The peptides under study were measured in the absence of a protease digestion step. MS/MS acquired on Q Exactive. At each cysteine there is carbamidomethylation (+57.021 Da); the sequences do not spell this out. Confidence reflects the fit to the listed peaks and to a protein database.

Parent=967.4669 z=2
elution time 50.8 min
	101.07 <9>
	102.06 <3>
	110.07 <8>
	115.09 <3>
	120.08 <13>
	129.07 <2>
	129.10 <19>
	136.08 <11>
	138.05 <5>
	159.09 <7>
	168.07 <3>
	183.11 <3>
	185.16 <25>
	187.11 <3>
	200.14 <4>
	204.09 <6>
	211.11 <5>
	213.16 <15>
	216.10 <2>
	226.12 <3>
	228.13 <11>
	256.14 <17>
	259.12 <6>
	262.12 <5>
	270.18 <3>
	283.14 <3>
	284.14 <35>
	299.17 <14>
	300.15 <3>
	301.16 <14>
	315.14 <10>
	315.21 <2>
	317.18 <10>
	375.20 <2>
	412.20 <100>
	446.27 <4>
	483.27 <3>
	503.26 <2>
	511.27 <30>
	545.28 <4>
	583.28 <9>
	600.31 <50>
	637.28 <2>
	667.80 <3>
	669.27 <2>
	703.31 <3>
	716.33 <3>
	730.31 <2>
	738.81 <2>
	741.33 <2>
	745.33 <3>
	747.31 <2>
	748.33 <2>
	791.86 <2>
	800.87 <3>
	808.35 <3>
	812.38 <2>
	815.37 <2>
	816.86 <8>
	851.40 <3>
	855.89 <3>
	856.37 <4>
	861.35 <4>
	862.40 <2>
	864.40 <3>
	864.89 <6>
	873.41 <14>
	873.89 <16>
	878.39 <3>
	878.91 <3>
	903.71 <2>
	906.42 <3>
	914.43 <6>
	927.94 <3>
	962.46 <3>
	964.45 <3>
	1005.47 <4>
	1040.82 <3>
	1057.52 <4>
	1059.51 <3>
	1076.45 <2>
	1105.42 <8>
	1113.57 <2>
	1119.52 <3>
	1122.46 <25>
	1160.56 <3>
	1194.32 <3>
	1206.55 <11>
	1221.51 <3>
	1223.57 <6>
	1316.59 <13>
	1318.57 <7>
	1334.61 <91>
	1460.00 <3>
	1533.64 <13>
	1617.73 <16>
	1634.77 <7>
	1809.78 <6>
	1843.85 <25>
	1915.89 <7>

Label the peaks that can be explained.
imm Q (101.07) | imm E (102.06) | imm F (120.08) | imm W (159.09) | a2 (185.16) | b2 (213.16) | int. GGF (262.12) | b3 (270.18) | y3-H2O (299.17) | y3-NH3 (300.15) | y3 (317.18) | int. QPW (412.20) | y4 (503.26) | int. PWQV (511.27) | y5-NH3 (583.28) | y5 (600.31) | b13^2+ (716.33) | b14-NH3^2+ (800.87) | b15-H2O^2+ (864.40) | b15-NH3^2+ (864.89) | b15^2+ (873.41) | b16-NH3^2+ (914.43) | b9 (1005.47) | b10 (1119.52) | b11 (1206.55) | b12-H2O (1316.59) | b12 (1334.61) | b14 (1617.73)

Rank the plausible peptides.
IVGGFNCEKNSQPWQVA (secure)

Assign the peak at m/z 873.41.
Ion b15^2+ is the peak at m/z 873.41: the first 15 residues (IVGGFNCEKNSQPWQ), charge 2+.

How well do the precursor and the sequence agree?
The expected m/z is 967.4649, making the error +2.1 ppm.

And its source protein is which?
Kallikrein-1 (Klk1, P15947), residues 25 to 41; it is shared, with other genes numbering 1.